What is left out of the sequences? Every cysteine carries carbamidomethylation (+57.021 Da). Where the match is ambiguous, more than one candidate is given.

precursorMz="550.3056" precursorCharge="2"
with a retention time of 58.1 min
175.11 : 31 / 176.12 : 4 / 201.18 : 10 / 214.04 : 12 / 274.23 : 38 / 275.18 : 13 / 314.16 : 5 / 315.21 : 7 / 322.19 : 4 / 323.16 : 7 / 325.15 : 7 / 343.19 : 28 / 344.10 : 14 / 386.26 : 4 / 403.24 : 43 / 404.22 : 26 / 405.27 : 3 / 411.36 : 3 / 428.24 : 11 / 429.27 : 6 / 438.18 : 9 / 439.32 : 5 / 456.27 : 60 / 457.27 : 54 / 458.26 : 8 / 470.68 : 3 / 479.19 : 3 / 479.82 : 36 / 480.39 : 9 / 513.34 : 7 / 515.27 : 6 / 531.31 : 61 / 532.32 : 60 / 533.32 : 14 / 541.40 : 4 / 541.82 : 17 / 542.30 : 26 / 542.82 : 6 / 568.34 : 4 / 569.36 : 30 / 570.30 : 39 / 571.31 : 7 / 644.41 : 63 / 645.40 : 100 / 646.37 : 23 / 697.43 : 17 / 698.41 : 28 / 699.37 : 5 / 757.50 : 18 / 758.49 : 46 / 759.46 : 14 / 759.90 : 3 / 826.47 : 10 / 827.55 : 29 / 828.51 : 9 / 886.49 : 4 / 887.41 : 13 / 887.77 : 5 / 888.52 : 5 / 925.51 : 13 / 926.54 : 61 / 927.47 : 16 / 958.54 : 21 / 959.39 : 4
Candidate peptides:
1. AAAEIIQEVR, 99%
Formula: C47H82N14O16
Monoisotopic mass: 1098.6033 Da
Precursor error: -6.1 ppm
Intensity explained: 38%
Protein's organism: Prymnesium parvum
Order not fixed by the main ion series: none
Peak annotations: 175.11 -> y1, 214.04 -> b3, 274.23 -> y2, 315.21 -> a4, 325.15 -> b4-18, 343.19 -> b4, 386.26 -> y3-17, 403.24 -> y3, 428.24 -> a5, 438.18 -> b5-18, 456.27 -> b5, 513.34 -> y4-18, 531.31 -> y4, 569.36 -> b6, 644.41 -> y5, 697.43 -> b7, 757.50 -> y6, 826.47 -> b8, 886.49 -> y7, 925.51 -> b9

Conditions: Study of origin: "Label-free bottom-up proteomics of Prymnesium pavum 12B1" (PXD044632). Organism: Prymnesium parvum. Proteins were cut into peptides with trypsin. MS2 spectra: CID, acquired on Orbitrap Fusion. MS2 resolution: low (0.5 m/z tolerance).